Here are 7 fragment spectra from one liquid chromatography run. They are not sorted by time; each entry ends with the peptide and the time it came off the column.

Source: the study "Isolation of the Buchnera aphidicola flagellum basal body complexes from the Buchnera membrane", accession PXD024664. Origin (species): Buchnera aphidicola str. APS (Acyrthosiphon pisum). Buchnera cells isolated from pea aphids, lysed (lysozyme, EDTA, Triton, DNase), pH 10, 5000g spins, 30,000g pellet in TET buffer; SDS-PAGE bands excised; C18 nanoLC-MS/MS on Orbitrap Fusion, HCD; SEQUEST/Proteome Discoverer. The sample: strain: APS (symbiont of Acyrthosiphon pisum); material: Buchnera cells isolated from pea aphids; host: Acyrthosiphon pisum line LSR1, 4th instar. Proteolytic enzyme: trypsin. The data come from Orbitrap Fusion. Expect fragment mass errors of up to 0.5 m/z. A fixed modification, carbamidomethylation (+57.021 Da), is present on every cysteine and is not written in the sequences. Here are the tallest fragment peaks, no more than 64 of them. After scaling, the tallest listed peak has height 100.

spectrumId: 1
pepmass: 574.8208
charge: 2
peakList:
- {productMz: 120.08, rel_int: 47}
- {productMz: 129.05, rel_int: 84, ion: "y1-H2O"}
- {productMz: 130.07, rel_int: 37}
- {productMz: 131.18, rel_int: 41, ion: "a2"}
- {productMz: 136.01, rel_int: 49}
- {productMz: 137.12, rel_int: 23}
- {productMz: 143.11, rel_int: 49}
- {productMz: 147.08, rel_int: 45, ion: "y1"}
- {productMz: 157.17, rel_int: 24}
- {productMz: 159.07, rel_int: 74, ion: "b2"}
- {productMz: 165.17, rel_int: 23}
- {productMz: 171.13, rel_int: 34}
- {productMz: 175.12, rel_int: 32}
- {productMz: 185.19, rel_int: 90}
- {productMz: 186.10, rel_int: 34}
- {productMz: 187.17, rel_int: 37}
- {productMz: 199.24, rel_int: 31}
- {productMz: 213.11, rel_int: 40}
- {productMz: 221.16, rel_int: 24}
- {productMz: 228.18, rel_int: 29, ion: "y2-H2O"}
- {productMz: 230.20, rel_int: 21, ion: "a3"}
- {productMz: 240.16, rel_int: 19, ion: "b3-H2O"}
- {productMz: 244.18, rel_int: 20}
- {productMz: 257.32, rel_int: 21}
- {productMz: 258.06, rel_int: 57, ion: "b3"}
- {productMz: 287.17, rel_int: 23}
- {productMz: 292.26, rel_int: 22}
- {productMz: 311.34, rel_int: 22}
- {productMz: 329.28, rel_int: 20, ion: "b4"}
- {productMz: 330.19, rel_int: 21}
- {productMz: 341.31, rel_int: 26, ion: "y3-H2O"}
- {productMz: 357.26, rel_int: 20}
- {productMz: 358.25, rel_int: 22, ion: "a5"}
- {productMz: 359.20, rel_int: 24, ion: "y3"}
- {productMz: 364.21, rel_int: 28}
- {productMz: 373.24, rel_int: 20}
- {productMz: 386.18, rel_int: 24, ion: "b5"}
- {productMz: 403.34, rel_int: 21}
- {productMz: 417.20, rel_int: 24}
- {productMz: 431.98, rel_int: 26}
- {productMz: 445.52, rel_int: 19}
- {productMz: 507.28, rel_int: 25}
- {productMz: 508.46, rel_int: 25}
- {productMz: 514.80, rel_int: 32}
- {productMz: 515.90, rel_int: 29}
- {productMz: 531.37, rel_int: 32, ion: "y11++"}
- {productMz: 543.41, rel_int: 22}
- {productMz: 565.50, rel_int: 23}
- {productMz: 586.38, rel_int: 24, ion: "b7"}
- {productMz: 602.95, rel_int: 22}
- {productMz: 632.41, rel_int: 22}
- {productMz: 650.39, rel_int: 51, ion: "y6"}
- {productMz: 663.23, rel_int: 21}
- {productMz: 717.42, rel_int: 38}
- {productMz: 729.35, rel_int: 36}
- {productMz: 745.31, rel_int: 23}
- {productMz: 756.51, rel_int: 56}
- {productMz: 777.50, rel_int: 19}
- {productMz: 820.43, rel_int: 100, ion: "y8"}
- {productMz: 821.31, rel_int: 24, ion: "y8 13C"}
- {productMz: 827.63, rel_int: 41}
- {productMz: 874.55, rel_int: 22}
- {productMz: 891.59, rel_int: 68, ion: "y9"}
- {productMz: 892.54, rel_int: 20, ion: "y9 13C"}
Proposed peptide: SAVAGISM(+15.99)GLVK
Conf.: very high
Next best: none in contention
RT: 26.4 min

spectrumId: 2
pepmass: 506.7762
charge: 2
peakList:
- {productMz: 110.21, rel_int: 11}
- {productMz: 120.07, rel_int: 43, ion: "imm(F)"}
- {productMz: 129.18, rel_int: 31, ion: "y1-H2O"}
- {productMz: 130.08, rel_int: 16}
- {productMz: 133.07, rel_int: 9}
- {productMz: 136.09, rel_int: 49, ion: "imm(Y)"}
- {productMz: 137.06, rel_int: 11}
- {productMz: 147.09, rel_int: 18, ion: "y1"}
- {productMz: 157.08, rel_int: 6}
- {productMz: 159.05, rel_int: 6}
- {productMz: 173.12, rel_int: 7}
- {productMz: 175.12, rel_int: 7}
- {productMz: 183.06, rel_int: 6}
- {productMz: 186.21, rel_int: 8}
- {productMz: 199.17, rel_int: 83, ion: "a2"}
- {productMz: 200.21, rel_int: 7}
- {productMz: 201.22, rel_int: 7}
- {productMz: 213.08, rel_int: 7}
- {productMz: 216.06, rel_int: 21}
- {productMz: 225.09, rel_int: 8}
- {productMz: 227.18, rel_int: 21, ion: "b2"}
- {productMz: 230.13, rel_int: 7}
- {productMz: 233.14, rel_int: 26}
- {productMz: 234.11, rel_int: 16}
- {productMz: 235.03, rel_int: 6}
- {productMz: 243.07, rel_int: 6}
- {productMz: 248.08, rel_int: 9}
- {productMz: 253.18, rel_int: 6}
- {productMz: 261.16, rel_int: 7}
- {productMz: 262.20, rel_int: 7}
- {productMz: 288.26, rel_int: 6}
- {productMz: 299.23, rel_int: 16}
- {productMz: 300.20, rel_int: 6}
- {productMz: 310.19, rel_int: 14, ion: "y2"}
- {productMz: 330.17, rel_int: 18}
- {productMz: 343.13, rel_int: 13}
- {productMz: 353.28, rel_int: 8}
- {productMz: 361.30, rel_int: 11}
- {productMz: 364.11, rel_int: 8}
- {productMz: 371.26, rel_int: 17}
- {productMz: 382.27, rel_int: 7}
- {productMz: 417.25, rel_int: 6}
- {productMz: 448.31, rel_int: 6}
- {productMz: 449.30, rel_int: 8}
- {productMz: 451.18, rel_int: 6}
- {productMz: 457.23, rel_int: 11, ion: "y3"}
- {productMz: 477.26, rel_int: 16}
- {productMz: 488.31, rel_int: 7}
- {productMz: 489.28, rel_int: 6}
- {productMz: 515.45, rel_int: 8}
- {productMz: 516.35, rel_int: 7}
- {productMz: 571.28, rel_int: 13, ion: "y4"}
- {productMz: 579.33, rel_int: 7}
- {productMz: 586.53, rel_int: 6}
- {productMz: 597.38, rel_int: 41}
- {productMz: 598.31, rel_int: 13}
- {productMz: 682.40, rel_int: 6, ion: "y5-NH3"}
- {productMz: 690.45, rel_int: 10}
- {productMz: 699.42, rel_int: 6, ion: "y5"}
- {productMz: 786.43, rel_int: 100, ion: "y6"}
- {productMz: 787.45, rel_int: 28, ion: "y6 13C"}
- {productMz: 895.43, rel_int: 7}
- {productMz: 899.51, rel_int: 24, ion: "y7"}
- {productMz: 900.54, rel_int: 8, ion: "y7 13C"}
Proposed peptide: LLSQNFYK
Conf.: very high
Next best: none in contention
RT: 25.9 min

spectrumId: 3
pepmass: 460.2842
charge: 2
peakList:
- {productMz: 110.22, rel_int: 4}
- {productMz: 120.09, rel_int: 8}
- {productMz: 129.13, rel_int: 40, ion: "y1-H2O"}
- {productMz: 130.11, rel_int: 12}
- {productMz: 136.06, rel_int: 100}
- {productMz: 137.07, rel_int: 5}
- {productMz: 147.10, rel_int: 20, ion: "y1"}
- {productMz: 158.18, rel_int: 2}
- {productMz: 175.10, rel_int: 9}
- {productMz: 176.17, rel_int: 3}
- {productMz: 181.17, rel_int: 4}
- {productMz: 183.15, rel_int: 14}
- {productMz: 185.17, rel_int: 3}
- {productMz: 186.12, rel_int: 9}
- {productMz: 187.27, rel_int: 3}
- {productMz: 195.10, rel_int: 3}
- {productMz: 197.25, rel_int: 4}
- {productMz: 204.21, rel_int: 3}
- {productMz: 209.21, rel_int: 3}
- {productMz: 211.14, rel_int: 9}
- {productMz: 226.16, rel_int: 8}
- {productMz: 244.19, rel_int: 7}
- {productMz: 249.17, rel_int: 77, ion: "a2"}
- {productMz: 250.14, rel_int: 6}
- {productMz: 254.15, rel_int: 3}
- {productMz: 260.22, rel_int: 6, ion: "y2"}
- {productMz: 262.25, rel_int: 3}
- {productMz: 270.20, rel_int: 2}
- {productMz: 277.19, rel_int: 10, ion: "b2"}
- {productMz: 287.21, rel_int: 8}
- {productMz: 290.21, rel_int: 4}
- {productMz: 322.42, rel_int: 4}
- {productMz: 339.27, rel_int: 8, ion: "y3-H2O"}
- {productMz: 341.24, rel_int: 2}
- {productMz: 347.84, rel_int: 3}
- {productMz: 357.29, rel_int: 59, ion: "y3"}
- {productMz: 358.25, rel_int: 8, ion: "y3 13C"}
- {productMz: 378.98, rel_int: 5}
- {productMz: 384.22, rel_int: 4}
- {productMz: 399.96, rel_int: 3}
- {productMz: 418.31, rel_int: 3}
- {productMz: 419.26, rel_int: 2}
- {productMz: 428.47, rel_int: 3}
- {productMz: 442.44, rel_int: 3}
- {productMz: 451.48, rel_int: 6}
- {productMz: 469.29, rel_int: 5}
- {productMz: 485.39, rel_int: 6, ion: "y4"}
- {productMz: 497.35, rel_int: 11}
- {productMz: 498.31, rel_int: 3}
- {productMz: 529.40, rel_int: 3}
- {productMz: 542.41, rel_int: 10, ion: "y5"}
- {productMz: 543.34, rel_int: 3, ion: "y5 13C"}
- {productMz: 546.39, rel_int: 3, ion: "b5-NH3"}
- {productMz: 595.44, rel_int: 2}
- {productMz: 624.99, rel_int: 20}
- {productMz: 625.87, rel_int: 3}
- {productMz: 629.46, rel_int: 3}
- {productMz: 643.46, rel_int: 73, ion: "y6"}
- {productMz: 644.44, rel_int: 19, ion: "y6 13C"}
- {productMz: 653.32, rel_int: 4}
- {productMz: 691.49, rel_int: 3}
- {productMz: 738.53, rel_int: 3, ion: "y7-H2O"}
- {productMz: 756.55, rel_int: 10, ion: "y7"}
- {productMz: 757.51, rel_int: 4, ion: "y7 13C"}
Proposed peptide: YITGKPIK
Conf.: very high
Next best: none in contention
RT: 12.5 min

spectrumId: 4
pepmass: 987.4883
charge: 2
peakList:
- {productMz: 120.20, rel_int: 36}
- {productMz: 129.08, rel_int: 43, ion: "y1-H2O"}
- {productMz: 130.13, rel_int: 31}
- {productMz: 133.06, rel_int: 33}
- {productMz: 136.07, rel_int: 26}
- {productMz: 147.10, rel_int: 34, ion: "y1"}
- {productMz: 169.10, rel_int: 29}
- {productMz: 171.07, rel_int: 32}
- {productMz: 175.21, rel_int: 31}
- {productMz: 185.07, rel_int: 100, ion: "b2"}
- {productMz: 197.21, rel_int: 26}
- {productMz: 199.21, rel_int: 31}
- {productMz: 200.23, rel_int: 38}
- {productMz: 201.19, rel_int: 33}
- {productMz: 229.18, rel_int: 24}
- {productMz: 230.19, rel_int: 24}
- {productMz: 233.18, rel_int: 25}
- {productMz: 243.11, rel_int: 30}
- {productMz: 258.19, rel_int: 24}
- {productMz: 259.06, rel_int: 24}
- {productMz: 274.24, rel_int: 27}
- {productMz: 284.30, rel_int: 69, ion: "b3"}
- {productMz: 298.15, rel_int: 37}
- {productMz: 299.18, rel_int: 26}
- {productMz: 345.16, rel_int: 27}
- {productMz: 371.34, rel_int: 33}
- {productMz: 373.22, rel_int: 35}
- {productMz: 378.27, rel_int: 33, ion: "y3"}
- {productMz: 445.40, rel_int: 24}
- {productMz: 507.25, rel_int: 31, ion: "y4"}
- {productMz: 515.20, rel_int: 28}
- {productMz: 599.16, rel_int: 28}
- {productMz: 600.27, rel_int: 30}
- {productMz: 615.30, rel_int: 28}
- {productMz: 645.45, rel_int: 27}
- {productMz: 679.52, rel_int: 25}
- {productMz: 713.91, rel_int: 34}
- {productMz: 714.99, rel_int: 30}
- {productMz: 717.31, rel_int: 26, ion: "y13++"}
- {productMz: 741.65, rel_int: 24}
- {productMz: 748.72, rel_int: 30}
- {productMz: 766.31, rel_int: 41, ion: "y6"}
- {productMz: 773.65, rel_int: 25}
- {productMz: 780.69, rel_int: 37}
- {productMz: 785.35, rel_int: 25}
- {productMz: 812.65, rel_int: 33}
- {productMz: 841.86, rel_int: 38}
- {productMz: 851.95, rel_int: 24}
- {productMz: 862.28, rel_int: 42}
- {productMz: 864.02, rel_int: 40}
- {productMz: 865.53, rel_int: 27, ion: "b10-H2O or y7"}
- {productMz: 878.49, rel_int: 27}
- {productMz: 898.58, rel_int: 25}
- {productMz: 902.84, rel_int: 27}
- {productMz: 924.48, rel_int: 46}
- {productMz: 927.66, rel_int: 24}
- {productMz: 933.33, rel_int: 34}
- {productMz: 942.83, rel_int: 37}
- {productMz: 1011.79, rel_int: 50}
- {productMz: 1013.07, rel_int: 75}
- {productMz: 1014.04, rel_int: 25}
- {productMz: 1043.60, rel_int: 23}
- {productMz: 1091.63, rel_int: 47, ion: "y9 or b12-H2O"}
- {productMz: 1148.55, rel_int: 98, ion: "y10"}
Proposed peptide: IAVLSGDGIGPEVMQEACK
Conf.: very high
Next best: none in contention
RT: 39.7 min

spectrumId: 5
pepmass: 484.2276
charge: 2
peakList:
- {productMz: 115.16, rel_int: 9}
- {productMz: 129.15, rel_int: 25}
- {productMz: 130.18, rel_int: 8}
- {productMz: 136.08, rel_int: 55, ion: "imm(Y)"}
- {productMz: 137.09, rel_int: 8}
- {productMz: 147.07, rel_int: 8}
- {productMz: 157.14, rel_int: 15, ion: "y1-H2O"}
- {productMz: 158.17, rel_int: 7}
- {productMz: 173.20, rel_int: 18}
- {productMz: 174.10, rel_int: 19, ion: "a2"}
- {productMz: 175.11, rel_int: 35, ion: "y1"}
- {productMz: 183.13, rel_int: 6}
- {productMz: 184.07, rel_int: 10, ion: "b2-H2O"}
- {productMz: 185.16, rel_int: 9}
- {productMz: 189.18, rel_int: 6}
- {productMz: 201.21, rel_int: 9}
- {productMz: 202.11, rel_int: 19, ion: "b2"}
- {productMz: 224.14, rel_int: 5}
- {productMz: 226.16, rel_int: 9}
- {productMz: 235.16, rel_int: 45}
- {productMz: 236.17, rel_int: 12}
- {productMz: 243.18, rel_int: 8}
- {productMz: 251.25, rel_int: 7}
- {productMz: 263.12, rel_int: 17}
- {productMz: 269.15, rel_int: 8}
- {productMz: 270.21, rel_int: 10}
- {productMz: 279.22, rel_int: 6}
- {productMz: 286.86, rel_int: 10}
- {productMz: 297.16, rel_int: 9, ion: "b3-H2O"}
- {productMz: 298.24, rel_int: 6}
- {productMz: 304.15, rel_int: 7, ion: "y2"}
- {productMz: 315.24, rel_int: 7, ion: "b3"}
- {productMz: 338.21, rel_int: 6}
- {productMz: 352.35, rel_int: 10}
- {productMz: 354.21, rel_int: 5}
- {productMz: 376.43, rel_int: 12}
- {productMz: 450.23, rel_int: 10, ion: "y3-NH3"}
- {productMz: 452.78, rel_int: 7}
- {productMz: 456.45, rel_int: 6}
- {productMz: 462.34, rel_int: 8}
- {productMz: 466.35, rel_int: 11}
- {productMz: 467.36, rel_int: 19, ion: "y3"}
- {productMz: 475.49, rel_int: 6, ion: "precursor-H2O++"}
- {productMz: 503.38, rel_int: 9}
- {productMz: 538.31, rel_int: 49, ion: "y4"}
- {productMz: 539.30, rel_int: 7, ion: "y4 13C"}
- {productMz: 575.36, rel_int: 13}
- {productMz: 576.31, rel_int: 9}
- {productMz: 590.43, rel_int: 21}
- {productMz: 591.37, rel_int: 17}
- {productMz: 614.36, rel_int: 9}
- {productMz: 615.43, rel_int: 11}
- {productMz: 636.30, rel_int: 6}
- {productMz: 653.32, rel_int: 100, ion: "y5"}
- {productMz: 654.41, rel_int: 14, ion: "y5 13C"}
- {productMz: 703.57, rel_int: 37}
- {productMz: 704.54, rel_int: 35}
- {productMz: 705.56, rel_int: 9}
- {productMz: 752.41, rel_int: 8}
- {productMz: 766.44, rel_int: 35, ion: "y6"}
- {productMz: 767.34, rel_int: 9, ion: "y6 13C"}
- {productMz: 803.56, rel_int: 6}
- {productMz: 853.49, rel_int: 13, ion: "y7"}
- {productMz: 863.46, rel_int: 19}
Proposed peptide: NSIDAYER
Conf.: very high
Next best: none in contention
RT: 16.9 min

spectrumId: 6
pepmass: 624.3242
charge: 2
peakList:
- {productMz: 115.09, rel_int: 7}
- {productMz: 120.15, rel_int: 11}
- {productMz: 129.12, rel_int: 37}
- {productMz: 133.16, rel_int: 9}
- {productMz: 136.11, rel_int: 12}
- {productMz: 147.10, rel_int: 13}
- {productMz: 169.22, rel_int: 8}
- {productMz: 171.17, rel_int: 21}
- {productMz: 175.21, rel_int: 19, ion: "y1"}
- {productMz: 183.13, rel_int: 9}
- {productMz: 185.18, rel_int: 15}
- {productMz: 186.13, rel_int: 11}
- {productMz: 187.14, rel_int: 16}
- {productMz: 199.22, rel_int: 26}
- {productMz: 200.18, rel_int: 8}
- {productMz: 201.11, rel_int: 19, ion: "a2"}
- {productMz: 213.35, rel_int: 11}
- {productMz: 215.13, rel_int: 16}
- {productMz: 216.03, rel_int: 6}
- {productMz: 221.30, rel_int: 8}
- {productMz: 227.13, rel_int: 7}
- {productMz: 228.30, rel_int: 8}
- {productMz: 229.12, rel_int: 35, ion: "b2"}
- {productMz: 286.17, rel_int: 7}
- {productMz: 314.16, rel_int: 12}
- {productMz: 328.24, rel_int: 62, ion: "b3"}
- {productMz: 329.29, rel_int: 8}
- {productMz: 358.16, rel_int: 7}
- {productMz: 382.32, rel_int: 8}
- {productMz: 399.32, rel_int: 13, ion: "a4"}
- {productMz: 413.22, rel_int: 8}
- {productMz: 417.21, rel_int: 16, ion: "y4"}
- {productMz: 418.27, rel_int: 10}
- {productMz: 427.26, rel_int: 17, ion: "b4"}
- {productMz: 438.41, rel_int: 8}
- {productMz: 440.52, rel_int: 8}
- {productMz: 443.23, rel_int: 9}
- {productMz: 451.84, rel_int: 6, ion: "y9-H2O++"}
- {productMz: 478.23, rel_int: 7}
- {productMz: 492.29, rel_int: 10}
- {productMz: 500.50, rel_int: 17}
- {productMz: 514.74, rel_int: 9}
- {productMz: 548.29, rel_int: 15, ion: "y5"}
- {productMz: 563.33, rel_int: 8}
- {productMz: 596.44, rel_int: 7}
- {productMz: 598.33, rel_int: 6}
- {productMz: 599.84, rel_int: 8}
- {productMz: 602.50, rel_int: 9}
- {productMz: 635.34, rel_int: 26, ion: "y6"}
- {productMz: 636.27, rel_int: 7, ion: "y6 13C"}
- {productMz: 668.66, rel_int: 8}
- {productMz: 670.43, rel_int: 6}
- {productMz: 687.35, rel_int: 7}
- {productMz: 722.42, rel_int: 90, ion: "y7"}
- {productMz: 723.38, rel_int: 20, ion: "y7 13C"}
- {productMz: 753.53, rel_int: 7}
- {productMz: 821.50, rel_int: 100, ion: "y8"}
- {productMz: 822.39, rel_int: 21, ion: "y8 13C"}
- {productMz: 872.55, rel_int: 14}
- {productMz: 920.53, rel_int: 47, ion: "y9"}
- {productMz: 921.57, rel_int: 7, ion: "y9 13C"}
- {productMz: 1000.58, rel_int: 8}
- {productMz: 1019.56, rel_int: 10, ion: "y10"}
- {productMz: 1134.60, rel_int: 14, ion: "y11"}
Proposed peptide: IDVVVSSMGNAR
Conf.: very high
Next best: none in contention
RT: 26.4 min

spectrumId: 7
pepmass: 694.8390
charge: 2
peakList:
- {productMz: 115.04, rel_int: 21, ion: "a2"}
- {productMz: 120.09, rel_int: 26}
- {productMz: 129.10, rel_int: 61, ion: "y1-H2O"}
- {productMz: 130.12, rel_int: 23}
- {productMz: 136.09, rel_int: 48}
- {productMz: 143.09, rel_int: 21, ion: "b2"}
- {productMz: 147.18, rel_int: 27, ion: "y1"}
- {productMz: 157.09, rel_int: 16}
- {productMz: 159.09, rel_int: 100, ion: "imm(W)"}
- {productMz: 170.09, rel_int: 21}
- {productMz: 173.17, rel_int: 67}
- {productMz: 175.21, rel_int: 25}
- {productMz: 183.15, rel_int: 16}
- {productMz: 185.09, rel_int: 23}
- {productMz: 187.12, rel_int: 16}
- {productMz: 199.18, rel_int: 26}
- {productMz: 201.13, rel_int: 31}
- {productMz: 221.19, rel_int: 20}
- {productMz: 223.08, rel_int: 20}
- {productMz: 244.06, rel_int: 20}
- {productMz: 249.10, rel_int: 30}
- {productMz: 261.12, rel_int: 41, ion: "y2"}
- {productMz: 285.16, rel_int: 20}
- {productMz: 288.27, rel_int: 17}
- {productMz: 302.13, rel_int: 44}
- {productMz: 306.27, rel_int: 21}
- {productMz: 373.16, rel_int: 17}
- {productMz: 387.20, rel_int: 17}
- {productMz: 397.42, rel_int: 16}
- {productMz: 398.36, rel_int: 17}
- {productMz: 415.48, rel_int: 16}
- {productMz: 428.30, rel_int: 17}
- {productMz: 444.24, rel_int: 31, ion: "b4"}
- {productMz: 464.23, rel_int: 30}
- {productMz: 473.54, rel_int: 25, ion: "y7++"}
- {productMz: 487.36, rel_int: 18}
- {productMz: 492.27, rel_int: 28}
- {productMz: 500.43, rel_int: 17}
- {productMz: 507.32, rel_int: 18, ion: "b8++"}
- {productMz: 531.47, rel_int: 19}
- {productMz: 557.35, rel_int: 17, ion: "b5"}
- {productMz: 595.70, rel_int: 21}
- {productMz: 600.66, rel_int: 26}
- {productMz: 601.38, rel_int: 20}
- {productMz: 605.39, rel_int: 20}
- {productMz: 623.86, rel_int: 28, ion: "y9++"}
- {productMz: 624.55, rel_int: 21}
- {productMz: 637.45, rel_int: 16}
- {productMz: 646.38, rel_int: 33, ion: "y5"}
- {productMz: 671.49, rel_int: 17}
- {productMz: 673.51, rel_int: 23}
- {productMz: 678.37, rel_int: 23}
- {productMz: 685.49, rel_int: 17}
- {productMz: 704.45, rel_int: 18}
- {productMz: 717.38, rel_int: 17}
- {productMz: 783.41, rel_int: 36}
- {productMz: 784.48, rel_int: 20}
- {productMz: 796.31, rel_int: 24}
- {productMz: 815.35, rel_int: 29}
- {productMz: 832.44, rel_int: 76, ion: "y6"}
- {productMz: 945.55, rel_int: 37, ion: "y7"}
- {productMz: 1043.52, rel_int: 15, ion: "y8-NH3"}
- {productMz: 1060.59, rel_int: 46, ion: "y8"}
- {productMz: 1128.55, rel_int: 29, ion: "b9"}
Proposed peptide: AAWDIWNRDNK
Conf.: very high
Next best: none in contention
RT: 32.2 min